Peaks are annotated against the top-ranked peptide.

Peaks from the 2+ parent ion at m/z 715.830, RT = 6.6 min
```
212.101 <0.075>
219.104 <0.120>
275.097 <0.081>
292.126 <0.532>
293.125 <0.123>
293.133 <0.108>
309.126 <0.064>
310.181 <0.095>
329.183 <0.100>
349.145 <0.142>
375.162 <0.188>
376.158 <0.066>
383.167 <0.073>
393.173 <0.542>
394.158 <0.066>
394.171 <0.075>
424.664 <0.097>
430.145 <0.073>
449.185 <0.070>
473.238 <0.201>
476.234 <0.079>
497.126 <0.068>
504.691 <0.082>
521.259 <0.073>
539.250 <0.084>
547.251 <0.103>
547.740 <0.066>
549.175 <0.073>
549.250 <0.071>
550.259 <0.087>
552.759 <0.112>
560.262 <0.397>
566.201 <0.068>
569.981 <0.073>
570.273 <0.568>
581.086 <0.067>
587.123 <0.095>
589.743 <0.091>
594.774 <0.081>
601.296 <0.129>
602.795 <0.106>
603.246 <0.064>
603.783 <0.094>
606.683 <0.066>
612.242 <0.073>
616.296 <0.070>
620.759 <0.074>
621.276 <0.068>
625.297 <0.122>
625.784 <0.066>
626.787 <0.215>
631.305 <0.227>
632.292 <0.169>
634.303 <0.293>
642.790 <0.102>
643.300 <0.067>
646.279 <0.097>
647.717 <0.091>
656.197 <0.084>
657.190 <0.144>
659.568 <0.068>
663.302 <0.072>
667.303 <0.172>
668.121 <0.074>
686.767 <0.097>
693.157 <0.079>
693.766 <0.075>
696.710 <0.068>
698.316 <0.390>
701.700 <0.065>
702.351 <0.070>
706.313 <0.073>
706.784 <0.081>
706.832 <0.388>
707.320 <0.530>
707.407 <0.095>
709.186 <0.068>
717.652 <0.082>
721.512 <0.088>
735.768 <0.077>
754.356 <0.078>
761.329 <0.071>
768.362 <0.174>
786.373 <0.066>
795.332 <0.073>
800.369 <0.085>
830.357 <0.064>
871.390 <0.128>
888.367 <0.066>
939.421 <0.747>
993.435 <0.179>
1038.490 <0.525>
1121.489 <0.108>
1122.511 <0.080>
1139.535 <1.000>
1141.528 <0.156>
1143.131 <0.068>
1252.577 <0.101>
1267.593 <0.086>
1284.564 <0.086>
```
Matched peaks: 473.24 is y3+ +YYK; 560.26 is y4+ +S; 631.31 is y5+ +A; 768.36 is y6+ +H; 939.42 is y8+ +GN; 1038.49 is y9+ +V; 1139.54 is y10+ +T; 570.27 is y10++; 1267.59 is y11+ +Q; 634.30 is y11++; 292.13 is b2+ +YQ; 393.17 is b3+ +T; 663.30 is b6+ +VGN; 800.37 is b7+ +H; 871.39 is b8+ +A; 1121.49 is b10+ +SY; 1284.56 is b11+ +Y; 642.79 is b11++; 1122.51 is y10-NH3+; 625.30 is y11-H2O++; 625.78 is y11-NH3++; 275.10 is b2-NH3+; 375.16 is b3-H2O+; 646.28 is b6-NH3+; 706.83 is parent-H2O++; 707.32 is parent-NH3++; 309.13 is internal GNH
Possible identities:
1. YQTVGNHASYYK [almost certain]
Mods: none
Elemental formula: C65H91N17O20
Share of listed intensity explained: 52%
Cleavages seen: 10 of 11
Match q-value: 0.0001
Measured neutral mass: 1429.645 Da
Termini: one end was not made by the enzyme

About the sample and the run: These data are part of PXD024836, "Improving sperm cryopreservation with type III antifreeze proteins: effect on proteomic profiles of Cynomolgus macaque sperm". The proteins were cleaved with trypsin. MS/MS acquired on timsTOF Pro.